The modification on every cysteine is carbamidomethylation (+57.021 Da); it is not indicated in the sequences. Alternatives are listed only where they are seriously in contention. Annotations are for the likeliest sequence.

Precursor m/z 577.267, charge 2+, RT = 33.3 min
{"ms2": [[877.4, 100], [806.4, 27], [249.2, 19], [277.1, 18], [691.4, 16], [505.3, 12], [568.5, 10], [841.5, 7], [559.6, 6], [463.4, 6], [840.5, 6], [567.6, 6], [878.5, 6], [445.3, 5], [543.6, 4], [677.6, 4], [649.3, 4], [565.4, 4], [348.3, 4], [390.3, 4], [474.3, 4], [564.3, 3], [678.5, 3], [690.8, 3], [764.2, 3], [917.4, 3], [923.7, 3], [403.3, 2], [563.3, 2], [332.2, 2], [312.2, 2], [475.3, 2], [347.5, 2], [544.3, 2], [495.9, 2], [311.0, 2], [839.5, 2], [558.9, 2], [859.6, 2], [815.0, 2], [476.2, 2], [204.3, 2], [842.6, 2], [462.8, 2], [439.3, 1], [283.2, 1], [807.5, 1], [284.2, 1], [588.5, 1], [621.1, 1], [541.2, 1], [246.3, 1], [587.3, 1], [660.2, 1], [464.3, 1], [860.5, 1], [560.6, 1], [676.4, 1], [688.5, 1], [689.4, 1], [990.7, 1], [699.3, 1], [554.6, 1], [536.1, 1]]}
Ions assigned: [(249.2, "a2"), (277.1, "b2"), (348.3, "b3"), (390.3, "y3"), (445.3, "b4-H2O"), (463.4, "b4"), (464.3, "b4+i"), (495.9, "y8²⁺"), (505.3, "y4"), (568.5, "precursor-H2O²⁺"), (649.3, "b5"), (691.4, "y5"), (806.4, "y6"), (807.5, "y6+i"), (877.4, "y7"), (878.5, "b7")]
Peptide call: YLADWDNTR, 99%
Modifications: none
Chemical formula: C51H72N14O17
Backbone bonds with an ion: 7 of 8
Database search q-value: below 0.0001
Observed mass: 1152.519 Da
Residues the ladder does not order: T8-R9

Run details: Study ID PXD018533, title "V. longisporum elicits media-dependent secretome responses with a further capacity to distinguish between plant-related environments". Biological source: Verticillium longisporum. Sample conditions: strain: Vl43; material: culture supernatant (exoproteome); medium: simulated xylem medium; time: 4 days in test medium after 4 days pre-culture. Proteolysis was carried out with trypsin. Acquisition: CID on LTQ Orbitrap Velos. Expect fragment mass errors of up to 0.5 m/z.